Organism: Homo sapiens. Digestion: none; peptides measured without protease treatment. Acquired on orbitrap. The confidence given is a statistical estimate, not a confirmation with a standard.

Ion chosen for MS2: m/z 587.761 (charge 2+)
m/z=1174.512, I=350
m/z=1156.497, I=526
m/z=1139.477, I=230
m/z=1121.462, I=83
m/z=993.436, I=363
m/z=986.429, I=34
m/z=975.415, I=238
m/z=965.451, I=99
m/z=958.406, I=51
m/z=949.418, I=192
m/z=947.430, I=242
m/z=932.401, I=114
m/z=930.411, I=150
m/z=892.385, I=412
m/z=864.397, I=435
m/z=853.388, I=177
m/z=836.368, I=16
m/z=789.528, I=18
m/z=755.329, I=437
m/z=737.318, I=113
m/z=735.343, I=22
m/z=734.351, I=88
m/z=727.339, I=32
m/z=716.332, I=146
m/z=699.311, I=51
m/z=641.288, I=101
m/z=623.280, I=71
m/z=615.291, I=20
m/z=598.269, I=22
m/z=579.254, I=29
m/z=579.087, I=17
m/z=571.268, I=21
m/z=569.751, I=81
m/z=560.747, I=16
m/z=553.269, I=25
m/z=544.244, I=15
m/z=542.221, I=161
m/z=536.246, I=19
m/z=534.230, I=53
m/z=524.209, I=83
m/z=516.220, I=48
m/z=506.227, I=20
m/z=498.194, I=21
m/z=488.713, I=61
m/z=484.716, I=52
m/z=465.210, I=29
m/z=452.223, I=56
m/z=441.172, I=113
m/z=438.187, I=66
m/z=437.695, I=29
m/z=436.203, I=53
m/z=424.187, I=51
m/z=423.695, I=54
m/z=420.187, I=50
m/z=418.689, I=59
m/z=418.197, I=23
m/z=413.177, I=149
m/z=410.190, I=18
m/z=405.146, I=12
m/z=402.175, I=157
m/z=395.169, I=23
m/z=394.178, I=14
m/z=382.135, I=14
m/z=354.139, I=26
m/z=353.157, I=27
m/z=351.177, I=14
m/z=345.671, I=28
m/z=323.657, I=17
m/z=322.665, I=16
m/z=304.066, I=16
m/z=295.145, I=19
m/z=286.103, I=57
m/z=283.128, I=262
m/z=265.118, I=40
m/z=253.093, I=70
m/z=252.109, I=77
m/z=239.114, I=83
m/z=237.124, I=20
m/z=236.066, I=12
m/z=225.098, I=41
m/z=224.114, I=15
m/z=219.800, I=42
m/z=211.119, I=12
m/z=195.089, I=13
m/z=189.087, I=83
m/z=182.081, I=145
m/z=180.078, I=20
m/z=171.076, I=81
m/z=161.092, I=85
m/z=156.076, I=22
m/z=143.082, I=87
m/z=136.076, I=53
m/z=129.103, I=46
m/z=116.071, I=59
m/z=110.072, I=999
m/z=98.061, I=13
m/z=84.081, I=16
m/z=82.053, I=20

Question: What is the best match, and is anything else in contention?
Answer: (pyro)-QQNSSVQHTY (90%)

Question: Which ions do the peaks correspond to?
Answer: 110.072: imm(H), 136.076: imm(Y), 182.081: y1, 211.119: int(HT-CO), 239.114: int(HT), 265.118: y2-H2O, 283.128: y2, 354.139: b3, 402.175: y3-H2O, 413.177: a4, 420.187: y3, 437.695: b8-H2O++, 438.187: b8-NH3++, 441.172: b4, 452.223: int(SVQH), 488.713: b9-NH3++, 716.332: y6-H2O, 727.339: a7, 734.351: y6, 737.318: b7-H2O, 755.329: b7, 864.397: a8, 892.385: b8, 993.436: b9, 1174.512: p

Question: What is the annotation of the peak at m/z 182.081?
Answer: The signal at m/z 182.081 is annotated y1: the last residue (Y), charge 1+.